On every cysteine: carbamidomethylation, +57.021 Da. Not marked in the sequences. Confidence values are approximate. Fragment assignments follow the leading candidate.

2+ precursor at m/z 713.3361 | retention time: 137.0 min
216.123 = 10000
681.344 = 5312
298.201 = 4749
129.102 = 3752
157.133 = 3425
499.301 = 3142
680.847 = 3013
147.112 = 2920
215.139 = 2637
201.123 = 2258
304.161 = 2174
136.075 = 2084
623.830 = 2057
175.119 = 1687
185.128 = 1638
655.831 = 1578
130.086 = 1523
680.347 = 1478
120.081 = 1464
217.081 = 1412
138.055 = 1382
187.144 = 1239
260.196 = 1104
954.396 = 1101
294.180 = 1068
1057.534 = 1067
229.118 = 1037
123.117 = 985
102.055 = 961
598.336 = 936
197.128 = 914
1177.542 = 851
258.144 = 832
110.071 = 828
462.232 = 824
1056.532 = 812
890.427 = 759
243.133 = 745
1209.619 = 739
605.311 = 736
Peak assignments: {"immonium E": 102.055, "y1-H2O": 129.102, "y1-NH3": 130.086, "y1": 147.112, "a2": 157.133, "b2": 185.128, "y2": 260.196, "y8-CH4SO": 890.427, "y11-CH4SO": 1177.542}
Peptide: AITDAAM(+15.99)M(+15.99)AEELK
Reliability: highly likely
Error: +3.5 ppm
Explained intensity: 22%
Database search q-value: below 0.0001
Observed mass: 1424.658 Da
Stretches of unproven order: A1-I2, T3-E11

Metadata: Species of origin: Danio rerio. Conditions of this sample: material: whole brain homogenate. Enzyme used for proteolysis: trypsin. Which instrument? Q Exactive.